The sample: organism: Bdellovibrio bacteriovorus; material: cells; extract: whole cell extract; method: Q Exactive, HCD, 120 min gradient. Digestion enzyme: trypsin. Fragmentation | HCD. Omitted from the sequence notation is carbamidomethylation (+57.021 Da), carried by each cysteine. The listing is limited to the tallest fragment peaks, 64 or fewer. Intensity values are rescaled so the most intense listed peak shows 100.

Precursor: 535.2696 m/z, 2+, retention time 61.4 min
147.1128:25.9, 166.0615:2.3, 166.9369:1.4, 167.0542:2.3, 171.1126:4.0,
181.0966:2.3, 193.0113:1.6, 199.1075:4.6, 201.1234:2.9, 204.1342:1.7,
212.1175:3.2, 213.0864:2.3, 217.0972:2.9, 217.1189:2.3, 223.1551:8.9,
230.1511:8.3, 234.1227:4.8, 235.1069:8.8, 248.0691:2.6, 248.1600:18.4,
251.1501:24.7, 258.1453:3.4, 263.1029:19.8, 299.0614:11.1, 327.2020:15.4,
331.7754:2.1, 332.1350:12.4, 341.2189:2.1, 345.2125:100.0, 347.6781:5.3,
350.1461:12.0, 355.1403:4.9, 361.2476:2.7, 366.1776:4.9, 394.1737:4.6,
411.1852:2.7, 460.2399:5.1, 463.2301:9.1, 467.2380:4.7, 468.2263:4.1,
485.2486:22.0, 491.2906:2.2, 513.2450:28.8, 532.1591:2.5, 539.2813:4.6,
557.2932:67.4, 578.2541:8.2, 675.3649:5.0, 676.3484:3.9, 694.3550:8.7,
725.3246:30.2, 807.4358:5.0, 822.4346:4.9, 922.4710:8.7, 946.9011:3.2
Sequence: FDLHPDPTK [0.99]
Modifications: none; Molecular formula: C49H72N12O15; Precursor error: +0.6 ppm; Share of listed intensity explained: 81%; Taxon: Bdellovibrio bacteriovorus; Neutral mass: 1068.525 Da
Assignments: 345.2125 [y3], 557.2932 [y5], 725.3246 [b6], 513.2450 [b4], 147.1128 [y1], 251.1501 [internal LH], 485.2486 [a4], 263.1029 [b2], 248.1600 [y2], 327.2020 [y3-H2O], 350.1461 [internal HPD], 463.2301 [internal DLHP], 223.1551 [internal LH-CO], 235.1069 [a2], 694.3550 [y6], 922.4710 [y8], 230.1511 [y2-H2O], 347.6781 [y6 2+], 460.2399 [y4], 807.4358 [y7], 366.1776 [internal DLH], 539.2813 [y5-H2O], 199.1075 [internal PT], 171.1126 [internal PT-CO], 411.1852 [internal PDPT], 213.0864 [internal PD], 181.0966 [internal PT-H2O]